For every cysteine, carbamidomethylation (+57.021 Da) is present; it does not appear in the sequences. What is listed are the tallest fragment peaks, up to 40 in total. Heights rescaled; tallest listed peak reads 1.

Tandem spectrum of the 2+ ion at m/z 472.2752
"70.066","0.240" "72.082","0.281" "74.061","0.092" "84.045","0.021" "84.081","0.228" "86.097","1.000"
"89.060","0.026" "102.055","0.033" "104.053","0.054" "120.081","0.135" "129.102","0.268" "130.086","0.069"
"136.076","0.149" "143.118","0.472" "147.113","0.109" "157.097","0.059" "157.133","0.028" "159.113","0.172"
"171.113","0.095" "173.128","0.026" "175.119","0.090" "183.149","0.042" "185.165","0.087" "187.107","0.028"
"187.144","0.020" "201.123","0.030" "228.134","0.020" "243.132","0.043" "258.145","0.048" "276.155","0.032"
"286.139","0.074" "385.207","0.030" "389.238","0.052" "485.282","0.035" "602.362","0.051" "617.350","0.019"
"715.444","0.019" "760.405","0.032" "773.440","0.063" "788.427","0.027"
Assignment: GLGVEVLEK, probability 0.99
Modified residues: none
Molecular formula: C42H74N10O14
Precursor mass error: -2.9 ppm
Explained intensity: 69%
Peak annotations:
imm(V)	72.082
imm(E-H2O)	84.045
imm(K-NH3)	84.081
imm(L/I)	86.097
imm(E)	102.055
y1-H2O	129.102
y1-NH3	130.086
a2	143.118
y1	147.113
GV internal	157.097
b2	171.113
b3	228.134
LE internal	243.132
y2-H2O	258.145
y2	276.155
GVE internal	286.139
GVEV internal	385.207
y3	389.238
y5	617.350
y7	773.440

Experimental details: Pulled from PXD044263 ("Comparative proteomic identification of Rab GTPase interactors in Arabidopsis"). Sample species: Arabidopsis thaliana. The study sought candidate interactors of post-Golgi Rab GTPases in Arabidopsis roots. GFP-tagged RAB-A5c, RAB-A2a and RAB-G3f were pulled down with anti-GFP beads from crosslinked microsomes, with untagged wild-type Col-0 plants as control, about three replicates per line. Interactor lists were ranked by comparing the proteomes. The sample: strain: Col-0; material: roots; treatment: naphthyl acetic acid; dose: 5 µM; time: 3 days after treatment (17 days growth); medium: 0.3x Murashige and Skoog, 1% sucrose, liquid; extract: anti-GFP co-immunoprecipitation of crosslinked microsomes. The digesting enzyme was trypsin. Instrument for these spectra: Q Exactive.